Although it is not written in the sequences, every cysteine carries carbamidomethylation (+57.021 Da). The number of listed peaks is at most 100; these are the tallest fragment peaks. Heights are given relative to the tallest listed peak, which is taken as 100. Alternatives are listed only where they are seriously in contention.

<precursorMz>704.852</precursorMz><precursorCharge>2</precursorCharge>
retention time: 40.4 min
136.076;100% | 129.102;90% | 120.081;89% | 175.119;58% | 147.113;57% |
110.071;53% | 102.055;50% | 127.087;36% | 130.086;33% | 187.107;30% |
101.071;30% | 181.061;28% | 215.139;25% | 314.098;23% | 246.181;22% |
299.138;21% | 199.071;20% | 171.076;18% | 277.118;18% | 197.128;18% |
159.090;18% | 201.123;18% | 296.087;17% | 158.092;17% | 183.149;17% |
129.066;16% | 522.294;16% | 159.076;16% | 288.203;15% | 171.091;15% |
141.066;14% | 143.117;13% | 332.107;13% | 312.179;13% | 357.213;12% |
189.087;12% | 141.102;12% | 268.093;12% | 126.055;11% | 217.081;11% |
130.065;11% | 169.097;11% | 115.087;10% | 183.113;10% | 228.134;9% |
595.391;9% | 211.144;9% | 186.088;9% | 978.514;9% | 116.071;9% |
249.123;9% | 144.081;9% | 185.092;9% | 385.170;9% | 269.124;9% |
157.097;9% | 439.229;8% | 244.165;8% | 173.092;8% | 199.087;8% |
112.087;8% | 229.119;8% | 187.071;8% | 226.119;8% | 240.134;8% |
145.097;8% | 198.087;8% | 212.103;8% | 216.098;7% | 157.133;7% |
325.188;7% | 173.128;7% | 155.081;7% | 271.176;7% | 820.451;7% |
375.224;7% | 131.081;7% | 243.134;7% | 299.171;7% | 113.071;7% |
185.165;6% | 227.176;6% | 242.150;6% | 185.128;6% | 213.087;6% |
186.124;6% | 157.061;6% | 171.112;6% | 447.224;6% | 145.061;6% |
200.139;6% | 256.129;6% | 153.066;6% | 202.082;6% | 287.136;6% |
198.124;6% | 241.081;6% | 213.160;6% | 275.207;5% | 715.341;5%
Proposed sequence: ESDVGTGAGLFEVK (confidence 0.99)
Share of listed intensity explained: 33%; Bond coverage: 8 of 13; Measured neutral mass: 1407.689 Da
Annotation:
147.113 → y1
246.181 → y2
375.224 → y3
522.294 → y4
820.451 → y8
978.514 → y10
217.081 → b2
332.107 → b3
129.102 → y1-H2O
130.086 → y1-NH3
357.213 → y3-H2O
199.071 → b2-H2O
314.098 → b3-H2O
102.055 → a1
189.087 → a2
186.088 → int(GAG)
198.087 → int(GTG-H2O)
216.098 → int(GTG)
242.150 → int(AGL)
287.136 → int(GTGA)
299.171 → int(GAGL)
447.224 → int(GLFE)
120.081 → imm(F)

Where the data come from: The proteins were cleaved with trypsin. Tandem mass spectra were obtained by HCD.